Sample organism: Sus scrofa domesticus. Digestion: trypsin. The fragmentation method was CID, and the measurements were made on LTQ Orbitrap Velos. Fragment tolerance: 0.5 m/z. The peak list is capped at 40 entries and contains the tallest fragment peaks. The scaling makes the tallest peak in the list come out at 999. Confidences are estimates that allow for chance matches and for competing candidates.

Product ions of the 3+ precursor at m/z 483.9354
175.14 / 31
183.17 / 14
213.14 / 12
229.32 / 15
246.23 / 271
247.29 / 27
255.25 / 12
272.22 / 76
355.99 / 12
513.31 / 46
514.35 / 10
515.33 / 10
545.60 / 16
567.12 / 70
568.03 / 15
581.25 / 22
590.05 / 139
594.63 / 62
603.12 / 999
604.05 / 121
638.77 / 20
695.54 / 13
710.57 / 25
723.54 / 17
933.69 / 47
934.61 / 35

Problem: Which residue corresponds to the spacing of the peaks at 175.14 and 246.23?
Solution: The distance between the peaks is 71.09, which fits the residue mass of alanine (A), 71.04.

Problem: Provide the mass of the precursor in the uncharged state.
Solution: Applying (m/z − 1.00728) × 3 yields 1448.784 Da.

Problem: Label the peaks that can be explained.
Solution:
- y1, 175.14
- y2, 246.23
- b2, 272.22
- b5, 513.31
- b5 iso1, 514.35
- y11++, 590.05
- b11++, 603.12
- b7, 723.54
- b9, 933.69
- b9 iso1, 934.61

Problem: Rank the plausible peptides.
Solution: {"RDPSGPLPLRDAR": 0.99}

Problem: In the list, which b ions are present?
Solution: b2, b5, b7, b9 and b11.

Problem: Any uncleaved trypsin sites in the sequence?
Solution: Cleavage was missed after R1 and R10, for a total of 2.

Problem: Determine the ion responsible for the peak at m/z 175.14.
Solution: m/z 175.14 is labelled y1, which refers to the last residue (R), charge 1+.

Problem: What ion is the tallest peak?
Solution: Ion b11++ is the peak at m/z 603.12: the first 11 residues (RDPSGPLPLRD), charge 2+.